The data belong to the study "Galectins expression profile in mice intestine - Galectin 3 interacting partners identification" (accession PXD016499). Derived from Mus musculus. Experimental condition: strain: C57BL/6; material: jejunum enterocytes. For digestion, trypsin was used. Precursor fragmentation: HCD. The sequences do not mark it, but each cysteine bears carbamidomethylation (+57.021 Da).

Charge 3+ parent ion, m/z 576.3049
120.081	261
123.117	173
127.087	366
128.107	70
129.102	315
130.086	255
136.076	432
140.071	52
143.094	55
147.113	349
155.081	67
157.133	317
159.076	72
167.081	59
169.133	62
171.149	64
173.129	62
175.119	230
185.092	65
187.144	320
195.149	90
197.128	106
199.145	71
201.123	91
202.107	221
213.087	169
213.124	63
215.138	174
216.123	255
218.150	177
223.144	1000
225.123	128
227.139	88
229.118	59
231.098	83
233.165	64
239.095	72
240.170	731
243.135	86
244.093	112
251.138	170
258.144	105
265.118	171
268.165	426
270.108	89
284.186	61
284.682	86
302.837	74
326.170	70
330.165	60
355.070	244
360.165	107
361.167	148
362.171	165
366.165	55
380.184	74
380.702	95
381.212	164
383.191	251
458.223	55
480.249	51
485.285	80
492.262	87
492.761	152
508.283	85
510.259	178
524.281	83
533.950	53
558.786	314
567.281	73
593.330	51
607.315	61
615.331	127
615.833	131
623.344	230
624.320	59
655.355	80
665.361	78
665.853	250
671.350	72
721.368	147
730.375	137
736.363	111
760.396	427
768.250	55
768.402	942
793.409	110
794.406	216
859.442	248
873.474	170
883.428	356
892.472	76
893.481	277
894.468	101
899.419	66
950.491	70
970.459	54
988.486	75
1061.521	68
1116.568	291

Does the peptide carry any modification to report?
Yes. What should be reported: an acetaldehyde adduct on the N-terminus.

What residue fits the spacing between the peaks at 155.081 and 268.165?
The interval measures 113.084 and matches leucine or isoleucine (L/I), residue mass 113.084.

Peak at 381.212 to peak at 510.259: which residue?
Delta = 129.047; match: glutamate (E) (residue mass 129.043).

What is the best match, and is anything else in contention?
1) (+26)-QLETIDQLHLEYAK: very likely

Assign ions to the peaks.
  127.087 a1
  129.102 y1-H2O
  130.086 y1-NH3
  136.076 imm Y
  147.113 y1
  155.081 b1
  201.123 y2-NH3
  218.150 y2
  240.170 a2
  251.138 b2-NH3
  268.165 b2
  330.165 internal-TID
  380.184 b3-NH3
  380.702 y6 2+
  381.212 y3
  458.223 internal-TIDQ
  480.249 b4-H2O
  492.761 y8-NH3 2+
  510.259 y4
  558.786 y9 2+
  593.330 b5-H2O
  615.331 y10 2+
  615.833 y10 2+ 13C
  623.344 y5
  665.853 y11 2+
  721.368 y12-H2O 2+
  730.375 y12 2+
  760.396 y6
  873.474 y7
  950.491 b8-NH3
  1116.568 y9

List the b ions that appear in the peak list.
b1 and b2.